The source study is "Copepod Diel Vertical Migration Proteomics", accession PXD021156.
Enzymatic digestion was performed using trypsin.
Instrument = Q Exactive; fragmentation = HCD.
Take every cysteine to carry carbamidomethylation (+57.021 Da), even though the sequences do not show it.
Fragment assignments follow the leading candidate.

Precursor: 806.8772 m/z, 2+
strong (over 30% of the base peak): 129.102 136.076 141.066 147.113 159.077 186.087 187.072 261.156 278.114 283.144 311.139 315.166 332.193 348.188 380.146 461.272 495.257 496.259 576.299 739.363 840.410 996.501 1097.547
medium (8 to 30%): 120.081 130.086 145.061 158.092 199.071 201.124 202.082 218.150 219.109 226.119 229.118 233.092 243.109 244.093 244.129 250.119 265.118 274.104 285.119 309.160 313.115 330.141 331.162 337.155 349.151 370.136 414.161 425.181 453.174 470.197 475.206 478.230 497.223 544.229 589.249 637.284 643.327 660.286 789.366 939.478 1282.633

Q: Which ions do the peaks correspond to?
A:
ion	m/z
y1-H2O	129.102
y1-NH3	130.086
Y immonium	136.076
int(SG)	145.061
y1	147.113
int(GQ-CO)	158.092
a2	159.077
int(GQ)	186.087
b2	187.072
int(VT)	201.124
int(SN)	202.082
int(DI)	229.118
int(GGQ)	243.109
y2-NH3	244.129
y2	261.156
int(TY)	265.118
b3	274.104
b4-H2O	313.115
int(ISN)	315.166
int(SGGQ)	330.141
y3-NH3	331.162
y3	348.188
b5-H2O	370.136
int(TYD)	380.146
y4	461.272
y5	576.299
y6	739.363
y7	840.410
y8	939.478
y9	996.501
y10	1097.547
y12	1282.633

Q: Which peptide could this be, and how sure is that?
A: GESGGQTGVTYDISNK [firm, 99%]

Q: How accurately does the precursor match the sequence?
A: The expected m/z is 806.8761, making the error +1.4 ppm.